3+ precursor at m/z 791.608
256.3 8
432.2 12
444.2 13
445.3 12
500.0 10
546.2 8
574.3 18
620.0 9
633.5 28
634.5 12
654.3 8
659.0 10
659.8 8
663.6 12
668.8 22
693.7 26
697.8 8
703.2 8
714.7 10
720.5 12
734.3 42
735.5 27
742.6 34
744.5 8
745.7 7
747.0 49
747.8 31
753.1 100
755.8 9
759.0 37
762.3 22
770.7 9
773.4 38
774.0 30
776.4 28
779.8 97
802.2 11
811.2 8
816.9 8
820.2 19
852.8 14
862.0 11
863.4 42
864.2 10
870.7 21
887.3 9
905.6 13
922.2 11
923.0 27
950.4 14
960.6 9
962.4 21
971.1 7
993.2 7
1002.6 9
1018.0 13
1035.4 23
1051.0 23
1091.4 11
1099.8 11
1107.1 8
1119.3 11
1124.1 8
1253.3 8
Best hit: RENDT[Phospho]DS[Phospho]EDNSSETSNQER
Estimated probability: 0.85
Other contenders: RENDTDS[Phospho]EDNS[Phospho]SETSNQER, 0.05; RENDT[Phospho]DSEDNS[Phospho]SETSNQER, 0.05
Mods: phosphorylation on T5 and phosphorylation on S7 | Elemental formula: C81H131N29O50P2 | Calculated monoisotopic mass: 2371.8075 Da | Explained intensity: 34% | Observed mass: 2371.802 Da | Residues whose order the peaks leave open: R1-D6, S7-N10, Q17-R19
Assigned peaks for the leading candidate: y6 = 734.3 | y7 = 863.4 | precursor-H3PO4+++ = 759.0 | y5 = 633.5 | b17++ or y17-H2O++ = 1035.4 | b18-H3PO4++ = 1051.0 | b10++ = 668.8 | b16-H2O++ = 962.4 | b14++ = 870.7 | b13++ = 820.2 | y8 = 950.4 | y3 = 432.2 | y5 iso1 = 634.5 | b14-H2O++ = 862.0 | b16-H3PO4++ = 922.2 | b18++ or y18-H2O++ = 1099.8 | y7 iso1 = 864.2 | b12++ = 755.8 | b10-H3PO4++ = 620.0 | b11-H2O++ = 703.2 | b6 = 811.2 | y4 = 546.2 | b16++ = 971.1

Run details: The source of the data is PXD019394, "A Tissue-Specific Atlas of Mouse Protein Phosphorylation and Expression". Material from Mus musculus was analysed. Recorded for this sample: run type: fraction series; material: testis; extract: phosphopeptides, SCX-IMAC enrichment; fraction: 7. The digest was prepared with trypsin. Measured on LTQ Orbitrap (CID). MS2 resolution: low (0.5 m/z tolerance).